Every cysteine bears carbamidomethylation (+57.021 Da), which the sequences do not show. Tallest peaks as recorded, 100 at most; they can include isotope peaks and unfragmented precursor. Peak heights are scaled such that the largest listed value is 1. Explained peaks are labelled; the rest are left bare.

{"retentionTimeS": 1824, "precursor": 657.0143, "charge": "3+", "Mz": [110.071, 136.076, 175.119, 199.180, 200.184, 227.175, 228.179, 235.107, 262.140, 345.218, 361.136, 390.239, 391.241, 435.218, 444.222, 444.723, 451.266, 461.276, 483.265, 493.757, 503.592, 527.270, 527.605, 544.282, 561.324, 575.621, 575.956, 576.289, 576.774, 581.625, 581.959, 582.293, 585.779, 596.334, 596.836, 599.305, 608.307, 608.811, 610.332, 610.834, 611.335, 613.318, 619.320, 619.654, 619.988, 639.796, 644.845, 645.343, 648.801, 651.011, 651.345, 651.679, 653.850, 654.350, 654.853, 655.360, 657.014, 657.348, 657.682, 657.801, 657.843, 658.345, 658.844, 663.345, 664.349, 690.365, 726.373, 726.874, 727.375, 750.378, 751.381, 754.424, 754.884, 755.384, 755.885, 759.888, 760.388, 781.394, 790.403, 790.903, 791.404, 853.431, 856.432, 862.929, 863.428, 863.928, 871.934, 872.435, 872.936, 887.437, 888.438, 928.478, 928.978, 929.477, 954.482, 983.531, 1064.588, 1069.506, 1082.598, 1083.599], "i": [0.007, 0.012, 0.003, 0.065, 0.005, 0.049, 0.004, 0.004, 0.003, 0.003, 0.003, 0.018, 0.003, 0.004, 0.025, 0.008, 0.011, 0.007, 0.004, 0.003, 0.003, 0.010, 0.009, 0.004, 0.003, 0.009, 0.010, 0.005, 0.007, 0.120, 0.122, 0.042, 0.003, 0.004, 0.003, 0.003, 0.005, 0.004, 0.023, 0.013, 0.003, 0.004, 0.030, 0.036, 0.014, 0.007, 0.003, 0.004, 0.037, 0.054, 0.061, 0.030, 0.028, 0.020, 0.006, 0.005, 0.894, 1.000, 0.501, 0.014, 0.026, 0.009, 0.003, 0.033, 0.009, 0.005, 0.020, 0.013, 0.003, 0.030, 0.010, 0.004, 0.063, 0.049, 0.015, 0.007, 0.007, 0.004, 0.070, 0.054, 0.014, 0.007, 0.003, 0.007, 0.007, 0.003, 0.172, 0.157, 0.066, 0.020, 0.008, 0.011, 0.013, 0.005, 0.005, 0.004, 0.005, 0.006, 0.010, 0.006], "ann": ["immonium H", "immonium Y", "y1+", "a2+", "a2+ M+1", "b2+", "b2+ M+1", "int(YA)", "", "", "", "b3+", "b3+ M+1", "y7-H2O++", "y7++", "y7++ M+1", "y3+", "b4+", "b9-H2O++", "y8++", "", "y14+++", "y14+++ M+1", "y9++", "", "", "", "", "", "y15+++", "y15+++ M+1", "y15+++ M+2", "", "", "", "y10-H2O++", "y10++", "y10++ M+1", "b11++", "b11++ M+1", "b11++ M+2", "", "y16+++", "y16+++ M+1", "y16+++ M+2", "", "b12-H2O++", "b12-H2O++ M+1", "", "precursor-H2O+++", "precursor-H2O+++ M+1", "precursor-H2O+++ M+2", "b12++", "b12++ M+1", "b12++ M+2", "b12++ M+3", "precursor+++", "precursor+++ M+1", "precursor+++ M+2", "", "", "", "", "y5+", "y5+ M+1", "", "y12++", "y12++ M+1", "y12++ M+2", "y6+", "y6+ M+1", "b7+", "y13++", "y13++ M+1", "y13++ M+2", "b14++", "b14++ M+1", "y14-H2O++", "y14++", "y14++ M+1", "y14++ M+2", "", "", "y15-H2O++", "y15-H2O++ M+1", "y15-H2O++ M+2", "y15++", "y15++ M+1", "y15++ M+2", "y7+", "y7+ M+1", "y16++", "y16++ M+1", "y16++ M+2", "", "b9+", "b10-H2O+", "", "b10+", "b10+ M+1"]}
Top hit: LLYAGHVQTVHSPDIYR, 0.99
Mods: none
Molecular formula: C90H137N25O25
Error: -0.3 ppm
Intensity explained: 96%
Order taken from the database: H6-V7, P13-D14, I15-Y16

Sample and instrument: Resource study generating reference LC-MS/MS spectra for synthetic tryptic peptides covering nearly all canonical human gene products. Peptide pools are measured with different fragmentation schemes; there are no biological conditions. Experimental condition: run type: standard. Fragmentation by HCD. The peptides are synthetic standards.